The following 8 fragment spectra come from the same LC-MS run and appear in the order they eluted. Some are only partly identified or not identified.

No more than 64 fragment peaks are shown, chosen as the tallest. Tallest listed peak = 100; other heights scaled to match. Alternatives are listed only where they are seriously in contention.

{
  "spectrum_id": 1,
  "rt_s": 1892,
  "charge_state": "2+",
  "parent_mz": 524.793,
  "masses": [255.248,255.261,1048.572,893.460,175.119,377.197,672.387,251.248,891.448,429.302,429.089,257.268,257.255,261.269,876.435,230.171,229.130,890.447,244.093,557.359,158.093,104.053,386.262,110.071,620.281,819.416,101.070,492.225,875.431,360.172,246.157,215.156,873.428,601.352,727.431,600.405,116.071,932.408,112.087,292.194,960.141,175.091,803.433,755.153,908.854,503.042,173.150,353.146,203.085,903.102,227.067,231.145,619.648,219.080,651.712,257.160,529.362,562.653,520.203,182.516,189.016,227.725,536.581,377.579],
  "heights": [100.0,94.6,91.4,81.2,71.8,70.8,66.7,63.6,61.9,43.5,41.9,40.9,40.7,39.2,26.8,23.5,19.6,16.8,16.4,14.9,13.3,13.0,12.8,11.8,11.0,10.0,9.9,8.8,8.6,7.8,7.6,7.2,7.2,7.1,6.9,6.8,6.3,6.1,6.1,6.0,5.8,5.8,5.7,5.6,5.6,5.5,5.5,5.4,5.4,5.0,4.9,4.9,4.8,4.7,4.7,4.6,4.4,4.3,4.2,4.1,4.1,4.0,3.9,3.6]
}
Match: AK[TMT6plex]QDMAR (prob. 0.98)
Interpreted peaks:
101.070  immonium Q
104.053  immonium M
112.087  immonium R-NH3
158.093  y1-NH3+
175.119  y1+
229.130  y2-NH3+
230.171  tag ion
246.157  y2+
360.172  y3-NH3+
377.197  y3+
429.302  b2+
492.225  y4+
529.362  a3+
557.359  b3+
601.352  internal K[TMT6plex]QD
620.281  y5+
672.387  b4+
803.433  b5+
1048.572  p+

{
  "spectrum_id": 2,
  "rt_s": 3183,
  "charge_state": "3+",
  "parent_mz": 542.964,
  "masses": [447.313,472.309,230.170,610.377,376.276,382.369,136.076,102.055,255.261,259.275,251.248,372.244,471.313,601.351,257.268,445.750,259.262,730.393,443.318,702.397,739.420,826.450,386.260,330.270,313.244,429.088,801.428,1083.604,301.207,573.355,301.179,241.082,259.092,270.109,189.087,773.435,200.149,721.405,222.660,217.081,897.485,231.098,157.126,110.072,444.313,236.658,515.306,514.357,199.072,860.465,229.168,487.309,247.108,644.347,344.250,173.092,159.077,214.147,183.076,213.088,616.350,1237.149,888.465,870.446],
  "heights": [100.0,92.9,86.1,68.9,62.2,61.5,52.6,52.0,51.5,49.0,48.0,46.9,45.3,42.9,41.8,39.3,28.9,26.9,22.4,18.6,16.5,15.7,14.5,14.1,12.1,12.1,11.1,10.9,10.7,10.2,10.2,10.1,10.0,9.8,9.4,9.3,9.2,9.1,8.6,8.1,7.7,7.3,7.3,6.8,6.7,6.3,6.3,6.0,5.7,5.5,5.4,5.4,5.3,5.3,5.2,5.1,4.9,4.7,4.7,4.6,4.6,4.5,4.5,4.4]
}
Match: NK[TMT6plex]EEASEYAK[TMT6plex] (prob. 0.99)
Interpreted peaks:
102.055  immonium E
136.076  immonium Y
230.170  tag ion
236.658  b2++
301.179  b3++
376.276  y1+
444.313  a2+
447.313  y2+
472.309  b2+
573.355  a3+
601.351  b3+
610.377  y3+
616.350  internal K[TMT6plex]EE
702.397  a4+
721.405  y4-H2O+
730.393  b4+
739.420  y4+
773.435  a5+
801.428  b5+
826.450  y5+
860.465  a6+
870.446  b6-H2O+
888.465  b6+
897.485  y6+

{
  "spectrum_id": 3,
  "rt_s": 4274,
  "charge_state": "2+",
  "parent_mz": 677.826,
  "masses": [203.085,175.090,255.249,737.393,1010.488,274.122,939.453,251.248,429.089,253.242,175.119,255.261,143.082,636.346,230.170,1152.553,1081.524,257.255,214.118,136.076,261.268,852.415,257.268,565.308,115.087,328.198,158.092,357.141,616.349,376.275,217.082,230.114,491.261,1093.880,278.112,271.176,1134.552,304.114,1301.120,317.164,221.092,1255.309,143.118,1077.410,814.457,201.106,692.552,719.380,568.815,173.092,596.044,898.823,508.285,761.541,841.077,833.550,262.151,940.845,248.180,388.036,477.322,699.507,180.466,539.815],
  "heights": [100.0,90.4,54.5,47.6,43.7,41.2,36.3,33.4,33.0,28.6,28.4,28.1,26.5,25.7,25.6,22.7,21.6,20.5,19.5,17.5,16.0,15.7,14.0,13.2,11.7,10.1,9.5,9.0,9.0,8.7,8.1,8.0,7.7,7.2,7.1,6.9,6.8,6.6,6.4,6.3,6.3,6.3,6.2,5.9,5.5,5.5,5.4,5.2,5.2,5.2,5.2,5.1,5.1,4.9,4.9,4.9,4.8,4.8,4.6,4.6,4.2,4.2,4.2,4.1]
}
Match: AMAAASDTAGYGIR (prob. 0.99)
Interpreted peaks:
115.087  internal AA-CO
136.076  immonium Y
143.082  internal AA
158.092  y1-NH3+
173.092  internal TA
175.090  a2+
175.119  y1+
203.085  b2+
214.118  internal AAA
217.082  internal DT
221.092  internal GY
230.114  internal AAS
271.176  y2-NH3+
274.122  b3+
278.112  internal GYG
304.114  internal SDT
328.198  y3-NH3+
491.261  y4-NH3+
508.285  y4+
565.308  y5+
636.346  y6+
719.380  y7-H2O+
737.393  y7+
852.415  y8+
939.453  y9+
1010.488  y10+
1081.524  y11+
1134.552  y12-H2O+
1152.553  y12+

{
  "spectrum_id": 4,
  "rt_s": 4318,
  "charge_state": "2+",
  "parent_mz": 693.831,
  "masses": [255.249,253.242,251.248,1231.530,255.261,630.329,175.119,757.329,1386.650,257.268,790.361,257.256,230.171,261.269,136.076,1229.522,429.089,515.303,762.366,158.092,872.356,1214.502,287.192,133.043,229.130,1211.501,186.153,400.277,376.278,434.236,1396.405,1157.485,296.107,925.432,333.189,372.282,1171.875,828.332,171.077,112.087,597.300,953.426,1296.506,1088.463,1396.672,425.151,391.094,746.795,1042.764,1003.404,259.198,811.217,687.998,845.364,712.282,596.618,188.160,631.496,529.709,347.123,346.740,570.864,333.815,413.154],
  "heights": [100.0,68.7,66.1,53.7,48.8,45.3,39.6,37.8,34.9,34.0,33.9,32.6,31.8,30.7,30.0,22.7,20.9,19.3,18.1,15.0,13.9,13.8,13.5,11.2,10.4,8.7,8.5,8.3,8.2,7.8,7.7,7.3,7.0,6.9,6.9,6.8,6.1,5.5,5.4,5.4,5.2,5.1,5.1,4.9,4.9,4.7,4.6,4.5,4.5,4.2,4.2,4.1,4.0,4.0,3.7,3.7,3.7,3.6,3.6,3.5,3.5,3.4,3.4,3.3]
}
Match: [TMT6plex]-GIDDC[Carbamidomethyl]YTSAR (prob. 0.99)
Interpreted peaks:
112.087  immonium R-NH3
133.043  immonium C(cam)
136.076  immonium Y
158.092  y1-NH3+
175.119  y1+
229.130  y2-NH3+
230.171  tag ion
259.198  a1+
287.192  b1+
333.189  y3+
372.282  a2+
391.094  internal DDC[Carbamidomethyl]
400.277  b2+
425.151  internal C[Carbamidomethyl]YT
434.236  y4+
515.303  b3+
597.300  y5+
630.329  b4+
757.329  y6+
762.366  a5+
790.361  b5+
872.356  y7+
925.432  a6+
953.426  b6+
1386.650  p+

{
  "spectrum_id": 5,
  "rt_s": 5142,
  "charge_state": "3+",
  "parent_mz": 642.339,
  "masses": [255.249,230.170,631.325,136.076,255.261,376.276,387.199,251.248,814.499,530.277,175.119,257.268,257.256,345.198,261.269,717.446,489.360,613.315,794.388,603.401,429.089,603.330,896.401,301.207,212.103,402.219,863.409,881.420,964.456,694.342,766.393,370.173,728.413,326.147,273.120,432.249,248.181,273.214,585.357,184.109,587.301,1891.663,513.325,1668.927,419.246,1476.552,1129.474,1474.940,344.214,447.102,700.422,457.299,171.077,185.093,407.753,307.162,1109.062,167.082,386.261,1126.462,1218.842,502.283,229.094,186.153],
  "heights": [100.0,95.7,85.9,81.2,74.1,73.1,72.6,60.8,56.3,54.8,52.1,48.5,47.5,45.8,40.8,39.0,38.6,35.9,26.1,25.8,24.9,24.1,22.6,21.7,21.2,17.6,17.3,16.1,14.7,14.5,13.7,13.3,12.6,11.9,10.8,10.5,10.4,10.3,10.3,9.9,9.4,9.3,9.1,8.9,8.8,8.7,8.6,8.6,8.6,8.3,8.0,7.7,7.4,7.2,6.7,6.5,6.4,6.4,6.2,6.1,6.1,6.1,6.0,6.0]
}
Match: [TMT6plex]-N[Deamidated]GQTYSTEPNNLK[TMT6plex] (prob. 0.99)
Interpreted peaks:
136.076  immonium Y
230.170  tag ion
326.147  internal PNN
345.198  b1+
376.276  y1+
402.219  b2+
407.753  y5++
489.360  y2+
502.283  a3+
530.277  b3+
603.330  a4+
603.401  y3+
613.315  b4-H2O+
631.325  b4+
700.422  y4-NH3+
717.446  y4+
766.393  a5+
794.388  b5+
814.499  y5+
863.409  b6-H2O+
881.420  b6+
964.456  b7-H2O+

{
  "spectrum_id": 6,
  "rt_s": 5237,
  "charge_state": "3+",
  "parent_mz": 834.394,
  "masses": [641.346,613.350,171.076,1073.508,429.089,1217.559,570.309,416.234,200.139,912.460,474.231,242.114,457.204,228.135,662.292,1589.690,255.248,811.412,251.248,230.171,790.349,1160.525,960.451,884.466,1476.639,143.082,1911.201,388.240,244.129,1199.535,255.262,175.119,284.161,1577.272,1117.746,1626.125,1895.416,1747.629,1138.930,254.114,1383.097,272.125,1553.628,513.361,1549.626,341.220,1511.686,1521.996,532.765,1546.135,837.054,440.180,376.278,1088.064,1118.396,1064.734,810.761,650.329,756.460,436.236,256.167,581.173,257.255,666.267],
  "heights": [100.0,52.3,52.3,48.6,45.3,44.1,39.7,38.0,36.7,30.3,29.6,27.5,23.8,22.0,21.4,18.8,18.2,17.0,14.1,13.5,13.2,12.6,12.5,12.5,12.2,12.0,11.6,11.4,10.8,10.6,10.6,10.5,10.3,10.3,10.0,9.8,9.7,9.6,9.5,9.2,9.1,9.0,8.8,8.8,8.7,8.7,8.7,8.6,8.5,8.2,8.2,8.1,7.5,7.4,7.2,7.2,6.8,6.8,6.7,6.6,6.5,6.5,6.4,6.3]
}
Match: [TMT6plex]-GEPGAP[Oxidation]GTP[Oxidation]GAMGSP[Oxidation]GLQGMP[Oxidation]GER (prob. 0.70)
Interpreted peaks:
143.082  internal P[Oxidation]G-CO
171.076  internal P[Oxidation]G
175.119  y1+
230.171  tag ion
242.114  internal GAP[Oxidation]
254.114  internal P[Oxidation]GT-H2O
272.125  internal P[Oxidation]GT
284.161  internal P[Oxidation]GL
388.240  a2+
416.234  b2+
457.204  y4-NH3+
474.231  y4+
570.309  b4+
613.350  a5+
641.346  b5+
662.292  y6+
790.349  y7+
811.412  b7+
884.466  a8+
912.460  b8+
960.451  y9+
1073.508  y10+
1160.525  y11+
1199.535  y12-H2O+
1217.559  y12+
1476.639  y15+
1589.690  y16+

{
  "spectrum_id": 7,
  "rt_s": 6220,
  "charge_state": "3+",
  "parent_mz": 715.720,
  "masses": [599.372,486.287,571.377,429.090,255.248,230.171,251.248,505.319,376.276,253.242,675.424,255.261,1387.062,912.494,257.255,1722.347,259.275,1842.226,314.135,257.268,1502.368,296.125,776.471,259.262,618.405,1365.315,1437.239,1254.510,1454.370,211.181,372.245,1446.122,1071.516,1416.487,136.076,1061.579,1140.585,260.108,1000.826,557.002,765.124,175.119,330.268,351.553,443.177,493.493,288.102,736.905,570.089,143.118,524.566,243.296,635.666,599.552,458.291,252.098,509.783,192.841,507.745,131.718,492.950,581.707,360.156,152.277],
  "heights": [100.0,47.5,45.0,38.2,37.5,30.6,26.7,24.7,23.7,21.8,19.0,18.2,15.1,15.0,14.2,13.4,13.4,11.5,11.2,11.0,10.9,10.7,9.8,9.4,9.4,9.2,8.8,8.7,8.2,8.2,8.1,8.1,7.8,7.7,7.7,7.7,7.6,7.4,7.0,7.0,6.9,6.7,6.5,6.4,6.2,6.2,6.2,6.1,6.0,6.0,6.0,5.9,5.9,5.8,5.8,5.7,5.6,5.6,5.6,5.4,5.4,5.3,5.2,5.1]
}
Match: [TMT6plex]-AAGGIPTDEEQATGLEK[TMT6plex] (prob. 0.99)
Interpreted peaks:
230.171  tag ion
296.125  internal PTD-H2O
314.135  internal PTD
372.245  b2+
376.276  y1+
443.177  internal PTDE
458.291  a4+
486.287  b4+
505.319  y2+
571.377  a5+
599.372  b5+
618.405  y3+
675.424  y4+
776.471  y5+
912.494  b8+

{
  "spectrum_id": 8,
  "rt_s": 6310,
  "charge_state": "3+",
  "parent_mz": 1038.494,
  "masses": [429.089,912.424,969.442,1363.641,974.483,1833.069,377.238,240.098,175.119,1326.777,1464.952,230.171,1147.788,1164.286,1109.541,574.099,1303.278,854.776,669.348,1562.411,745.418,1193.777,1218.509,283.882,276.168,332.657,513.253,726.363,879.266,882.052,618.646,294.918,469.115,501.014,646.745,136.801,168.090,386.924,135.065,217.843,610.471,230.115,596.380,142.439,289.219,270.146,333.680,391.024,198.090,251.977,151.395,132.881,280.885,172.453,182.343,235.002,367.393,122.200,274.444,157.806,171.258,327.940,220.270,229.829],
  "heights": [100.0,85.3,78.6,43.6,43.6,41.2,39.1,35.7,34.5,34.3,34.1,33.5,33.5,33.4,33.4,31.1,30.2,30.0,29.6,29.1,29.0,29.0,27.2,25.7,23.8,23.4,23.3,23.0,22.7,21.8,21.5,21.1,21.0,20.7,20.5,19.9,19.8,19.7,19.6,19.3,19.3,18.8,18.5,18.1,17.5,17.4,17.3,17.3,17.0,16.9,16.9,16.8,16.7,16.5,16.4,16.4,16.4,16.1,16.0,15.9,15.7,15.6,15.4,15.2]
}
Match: [TMT6plex]-FYEGAN[Deamidated]GPATQQQQSSSQGGDQELVTR (prob. 0.80)
Interpreted peaks:
175.119  y1+
230.171  tag ion
270.146  internal PAT
276.168  y2+
377.238  b1+
669.348  b3+
726.363  b4+
745.418  y6+
912.424  b6+
969.442  b7+
974.483  y9+
1363.641  y13+

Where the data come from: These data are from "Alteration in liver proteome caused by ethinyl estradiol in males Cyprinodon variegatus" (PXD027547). Species of origin: Cyprinodon variegatus. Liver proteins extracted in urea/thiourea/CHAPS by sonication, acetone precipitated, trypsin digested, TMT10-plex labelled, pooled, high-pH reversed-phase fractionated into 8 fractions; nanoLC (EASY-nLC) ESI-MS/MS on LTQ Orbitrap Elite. Sample details: run type: fraction series; material: liver; sex: male; TMT mix: 5 ethinyl estradiol 100 ng/L pools and 5 solvent control (DMSO) pools; time: 7 days exposure. Digest: trypsin. For these measurements the instrument was LTQ Orbitrap Elite.